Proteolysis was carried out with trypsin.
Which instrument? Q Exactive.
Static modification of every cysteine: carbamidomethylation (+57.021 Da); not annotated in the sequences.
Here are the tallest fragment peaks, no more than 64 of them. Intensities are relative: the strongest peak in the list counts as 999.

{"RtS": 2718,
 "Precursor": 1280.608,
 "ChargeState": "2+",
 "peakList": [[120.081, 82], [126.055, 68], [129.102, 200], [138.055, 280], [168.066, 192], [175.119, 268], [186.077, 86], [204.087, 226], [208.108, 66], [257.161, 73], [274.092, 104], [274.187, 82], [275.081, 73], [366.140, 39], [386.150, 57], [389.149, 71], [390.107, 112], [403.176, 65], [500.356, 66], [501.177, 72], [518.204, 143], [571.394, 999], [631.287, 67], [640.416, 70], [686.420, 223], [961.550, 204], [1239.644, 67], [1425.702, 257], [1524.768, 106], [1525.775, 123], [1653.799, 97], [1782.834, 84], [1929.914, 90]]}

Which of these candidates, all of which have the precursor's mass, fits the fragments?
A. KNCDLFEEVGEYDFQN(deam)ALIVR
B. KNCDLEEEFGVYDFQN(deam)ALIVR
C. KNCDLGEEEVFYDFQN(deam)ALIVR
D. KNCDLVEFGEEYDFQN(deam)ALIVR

Answer: A
A count of matched b and y ions gives 14 for A, 11 for B, 11 for C and 11 for D.

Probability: 0.99
Fragment annotation:
- 120.08: Imm-F
- 175.12: y(1)
- 257.16: y(2)-NH3
- 274.19: y(2)
- 275.08: int NC
- 386.15: b(3)-NH3
- 389.15: int CDL
- 390.11: int NCD
- 403.18: b(3)
- 500.36: y(4)
- 501.18: b(4)-NH3
- 518.20: b(4)
- 571.39: y(5)
- 631.29: b(5)
- 686.42: y(6)
- 961.55: y(8)
- 1239.64: y(10)
- 1425.70: y(12)
- 1524.77: y(13)
- 1525.78: y(13) M+1
- 1653.80: y(14)
- 1929.91: y(16)